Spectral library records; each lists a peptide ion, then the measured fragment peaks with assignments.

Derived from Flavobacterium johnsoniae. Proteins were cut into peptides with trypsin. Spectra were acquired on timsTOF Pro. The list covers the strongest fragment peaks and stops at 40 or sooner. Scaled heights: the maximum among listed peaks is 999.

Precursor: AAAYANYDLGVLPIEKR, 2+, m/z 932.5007
288.128  10
327.159  12
349.153  12 YAN internal
349.189  12
375.198  13
403.200  12
417.234  10
432.249  11 y(3)
449.225  10
504.259  13
517.235  14
535.274  11
615.355  13
617.301  11
642.369  21
642.394  100 y(5)
677.289  14
695.307  14
698.269  11
708.298  17 b(7)-17
733.362  10
744.411  14 y(13)^2+
755.478  24 y(6)
755.504  10
756.481  28
783.098  15
827.458  20
876.470  12
911.573  67 y(8)
923.987  13 p-17^2+
924.996  21
934.911  11
936.425  11 b(9)-17
1024.656  31 y(9)
1139.670  35 y(10)
1222.605  18 b(12)
1302.736  14 y(11)
1416.792  17 y(12)
1435.800  13
1863.999  999 p
Estimated confidence: very high, 99%

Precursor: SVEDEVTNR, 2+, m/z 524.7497
227.060  53
246.081  44
328.114  29
329.116  56
356.156  24
366.129  62
373.180  42 y(3)-17
390.207  278 y(3)
431.183  56 b(4)
431.694  134 y(7)^2+
473.185  29 VEDE internal
481.234  44 y(8)^2+
489.278  95 y(4)
509.708  59
542.213  80 b(5)-18
566.246  36
618.321  264 y(5)
643.260  54
649.290  57
656.330  50
662.364  42
669.310  46
689.364  29
723.264  53
733.285  33
733.346  446 y(6)
762.358  49
786.345  24
802.376  29
818.356  30
844.389  44 y(7)-18
845.356  42 y(7)-17
846.374  25
862.281  27
862.390  999 y(7)
865.390  41
875.449  39
904.457  42
939.459  29
968.461  51
Estimated confidence: very high, 99%